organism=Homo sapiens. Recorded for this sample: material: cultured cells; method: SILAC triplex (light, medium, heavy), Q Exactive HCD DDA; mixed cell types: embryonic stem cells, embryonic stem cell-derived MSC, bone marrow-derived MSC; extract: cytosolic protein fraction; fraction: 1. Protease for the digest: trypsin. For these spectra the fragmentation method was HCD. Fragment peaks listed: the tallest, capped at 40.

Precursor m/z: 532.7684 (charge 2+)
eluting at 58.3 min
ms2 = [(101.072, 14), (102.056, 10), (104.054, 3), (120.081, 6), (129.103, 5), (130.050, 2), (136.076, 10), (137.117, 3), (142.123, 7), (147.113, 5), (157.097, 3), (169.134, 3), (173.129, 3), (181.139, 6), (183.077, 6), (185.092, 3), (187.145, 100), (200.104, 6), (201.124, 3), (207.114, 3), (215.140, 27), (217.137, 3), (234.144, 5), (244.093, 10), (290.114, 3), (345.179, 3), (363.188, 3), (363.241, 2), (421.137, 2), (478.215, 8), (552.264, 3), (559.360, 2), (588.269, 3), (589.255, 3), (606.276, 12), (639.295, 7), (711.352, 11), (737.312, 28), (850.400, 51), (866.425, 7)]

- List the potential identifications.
  TIIMQDESK, probability 99%

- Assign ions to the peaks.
  147.113 y1; 234.144 y2; 363.188 y3; 478.215 y4; 606.276 y5; 737.312 y6; 850.400 y7; 215.140 b2; 129.103 y1-H2O; 345.179 y3-H2O; 588.269 y5-H2O; 589.255 y5-NH3; 187.145 a2; 244.093 int(QD); 101.072 Imm-Q; 102.056 Imm-E; 104.054 Imm-M

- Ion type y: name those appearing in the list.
  y1, y2, y3, y4, y5, y6 and y7.